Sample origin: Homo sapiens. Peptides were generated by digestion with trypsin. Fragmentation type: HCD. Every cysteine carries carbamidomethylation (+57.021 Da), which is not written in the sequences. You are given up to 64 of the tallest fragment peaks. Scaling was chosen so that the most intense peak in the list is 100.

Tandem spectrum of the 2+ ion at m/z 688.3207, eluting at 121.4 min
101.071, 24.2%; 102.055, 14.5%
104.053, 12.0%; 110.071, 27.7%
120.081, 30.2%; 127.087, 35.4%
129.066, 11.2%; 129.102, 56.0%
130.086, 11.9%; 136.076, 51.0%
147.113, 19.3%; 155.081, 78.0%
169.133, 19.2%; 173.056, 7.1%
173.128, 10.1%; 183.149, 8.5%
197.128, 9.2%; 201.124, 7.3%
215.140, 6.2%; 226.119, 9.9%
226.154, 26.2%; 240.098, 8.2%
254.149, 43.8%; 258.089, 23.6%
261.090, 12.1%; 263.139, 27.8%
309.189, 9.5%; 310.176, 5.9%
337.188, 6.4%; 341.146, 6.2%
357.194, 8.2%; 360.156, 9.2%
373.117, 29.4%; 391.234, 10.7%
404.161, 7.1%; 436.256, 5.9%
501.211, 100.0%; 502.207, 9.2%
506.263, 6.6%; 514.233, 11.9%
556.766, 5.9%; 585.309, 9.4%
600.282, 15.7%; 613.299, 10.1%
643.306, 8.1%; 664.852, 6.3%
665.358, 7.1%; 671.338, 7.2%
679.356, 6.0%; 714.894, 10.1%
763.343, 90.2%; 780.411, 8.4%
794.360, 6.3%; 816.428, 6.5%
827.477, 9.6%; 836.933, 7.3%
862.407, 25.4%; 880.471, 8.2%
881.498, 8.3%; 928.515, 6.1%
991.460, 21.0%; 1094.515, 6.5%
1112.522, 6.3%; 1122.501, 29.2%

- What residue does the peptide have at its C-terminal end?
  That is phenylalanine (F).

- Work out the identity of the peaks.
  int(PCDK): 501.211
y6: 763.343
b2: 155.081
b3: 254.149
a2: 127.087
Imm-F: 120.081
int(PCD): 373.117
y9: 1122.501
y2: 263.139
a3: 226.154
y7: 862.407
int(PC): 258.089
y8: 991.460
int(PV-CO): 169.133
Imm-E: 102.055
int(ME): 261.090
Imm-M: 104.053
b5: 514.233
y3: 391.234
b6: 613.299
a6: 585.309
int(PV): 197.128
int(VME): 360.156
int(CDK): 404.161
y4: 506.263

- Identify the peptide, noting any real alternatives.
  #1 GPVMEVPCDKPF (0.99)

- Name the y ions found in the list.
  y2, y3, y4, y6, y7, y8 and y9.

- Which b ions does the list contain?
  b2, b3, b5 and b6.

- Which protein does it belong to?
  Calcium/calmodulin-dependent protein kinase kinase 1 (CAMKK1, Q8N5S9), residues 236 to 247.

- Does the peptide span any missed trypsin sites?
  Zero.